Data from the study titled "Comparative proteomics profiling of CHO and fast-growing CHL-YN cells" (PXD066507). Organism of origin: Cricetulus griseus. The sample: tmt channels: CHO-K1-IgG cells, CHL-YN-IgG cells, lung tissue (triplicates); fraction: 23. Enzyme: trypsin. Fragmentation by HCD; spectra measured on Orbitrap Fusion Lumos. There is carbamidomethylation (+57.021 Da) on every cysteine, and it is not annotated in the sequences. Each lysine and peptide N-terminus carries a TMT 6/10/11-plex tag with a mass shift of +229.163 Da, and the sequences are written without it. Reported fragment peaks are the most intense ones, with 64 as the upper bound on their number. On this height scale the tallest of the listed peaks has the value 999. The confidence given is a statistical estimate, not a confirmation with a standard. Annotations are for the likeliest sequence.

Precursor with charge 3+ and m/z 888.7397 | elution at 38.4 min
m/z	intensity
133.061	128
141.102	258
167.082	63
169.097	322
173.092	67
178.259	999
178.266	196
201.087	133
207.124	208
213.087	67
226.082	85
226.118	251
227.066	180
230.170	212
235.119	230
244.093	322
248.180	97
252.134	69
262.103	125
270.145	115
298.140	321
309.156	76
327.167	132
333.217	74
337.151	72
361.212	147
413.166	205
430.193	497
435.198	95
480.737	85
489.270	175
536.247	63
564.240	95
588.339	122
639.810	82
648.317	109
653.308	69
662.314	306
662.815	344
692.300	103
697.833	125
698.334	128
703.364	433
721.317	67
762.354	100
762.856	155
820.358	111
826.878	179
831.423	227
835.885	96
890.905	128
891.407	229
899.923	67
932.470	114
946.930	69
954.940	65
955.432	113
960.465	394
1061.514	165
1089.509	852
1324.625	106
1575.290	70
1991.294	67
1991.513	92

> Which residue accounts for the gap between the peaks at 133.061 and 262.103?
gap=129.042; residue=glutamate (E); residue mass=129.043

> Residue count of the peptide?
Its length is 21 residues.

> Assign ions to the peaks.
y1 = 133.061, y2 = 262.103, y4 = 430.193, b1 = 361.212, b2 = 489.270, b3 = 588.339, b4 = 703.364, b5 = 831.423, b6 = 960.465, b7 = 1089.509, b9 2+ = 662.314, b10 2+ = 697.833, b11 2+ = 762.354, b12 2+ = 826.878, b13 2+ = 890.905, b14 2+ = 954.940, y2-H2O = 244.093, y4-NH3 = 413.166, b9-H2O 2+ = 653.308, a1 = 333.217, a6 = 932.470, a7 = 1061.514, int(PA-CO) = 141.102, int(PA) = 169.097, int(AE-CO) = 173.092, int(AE) = 201.087, int(PH-CO) = 207.124, int(QP) = 226.118, int(PH) = 235.119, int(TPA-H2O) = 252.134, int(TPA) = 270.145, int(PAE) = 298.140, int(PQT-H2O) = 309.156, int(PQT) = 327.167, int(EPHA) = 435.198, int(PHAEE) = 564.240, int(PHAEEQ) = 692.300, intact tag = 230.170, b9 2+ isotope = 662.815, b10 2+ isotope = 698.334, b11 2+ isotope = 762.856, b13 2+ isotope = 891.407

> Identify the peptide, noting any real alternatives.
MQVDQEEPHAEEQQPQTPAEN (firm, 99%)

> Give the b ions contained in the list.
b1, b2, b3, b4, b5, b6, b7, b9, b10, b11, b12, b13 and b14.